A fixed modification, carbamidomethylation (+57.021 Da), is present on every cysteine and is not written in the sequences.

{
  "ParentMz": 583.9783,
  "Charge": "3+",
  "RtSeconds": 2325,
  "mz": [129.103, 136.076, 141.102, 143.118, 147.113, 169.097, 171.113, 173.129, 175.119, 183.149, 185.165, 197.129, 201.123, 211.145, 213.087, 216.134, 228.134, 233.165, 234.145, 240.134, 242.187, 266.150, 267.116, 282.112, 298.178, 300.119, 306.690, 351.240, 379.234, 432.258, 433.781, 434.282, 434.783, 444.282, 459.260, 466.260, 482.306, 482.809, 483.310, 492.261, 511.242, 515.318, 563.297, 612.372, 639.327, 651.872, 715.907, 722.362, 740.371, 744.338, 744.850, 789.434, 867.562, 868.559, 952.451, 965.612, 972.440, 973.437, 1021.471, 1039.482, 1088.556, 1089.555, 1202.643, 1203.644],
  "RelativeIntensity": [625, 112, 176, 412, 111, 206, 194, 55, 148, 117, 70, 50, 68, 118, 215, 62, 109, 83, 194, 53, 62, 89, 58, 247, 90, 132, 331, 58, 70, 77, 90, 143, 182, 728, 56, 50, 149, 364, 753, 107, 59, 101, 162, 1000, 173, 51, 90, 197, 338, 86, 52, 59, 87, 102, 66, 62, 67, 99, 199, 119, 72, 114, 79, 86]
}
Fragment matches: {"147.11": "y1", "234.15": "y2", "444.28": "y4", "515.32": "y5", "612.37": "y6", "306.69": "y6++", "492.26": "b5", "639.33": "b6", "740.37": "b7", "952.45": "b9", "1039.48": "b10", "129.10": "y1-H2O", "216.13": "y2-H2O", "298.18": "y6-NH3++", "722.36": "b7-H2O", "1021.47": "b10-H2O", "511.24": "b10-H2O++", "266.15": "int PAP", "300.12": "int PDS", "379.23": "int PAPL", "459.26": "int PLFT"}
Rank 1: SGHPLFTPDSVPAPLSK
Posterior probability: 99%
Also possible: none
Intensity explained: 46%; Bonds covered: 10 of 16; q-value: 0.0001; From protein: Cytochrome c (MXAN_1569, Q1DC02); Order not shown by the fragments: S1-L5, P8-D9, P14-L15

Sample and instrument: The sample material stems from Myxococcus xanthus DK 1622. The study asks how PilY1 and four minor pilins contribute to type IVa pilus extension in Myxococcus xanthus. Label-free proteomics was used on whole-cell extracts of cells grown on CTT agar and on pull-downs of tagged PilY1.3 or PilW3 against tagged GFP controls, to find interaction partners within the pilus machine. Experimental condition: strain: DK1622 derivative. Enzyme used for proteolysis: trypsin. The peptides were measured on Q Exactive.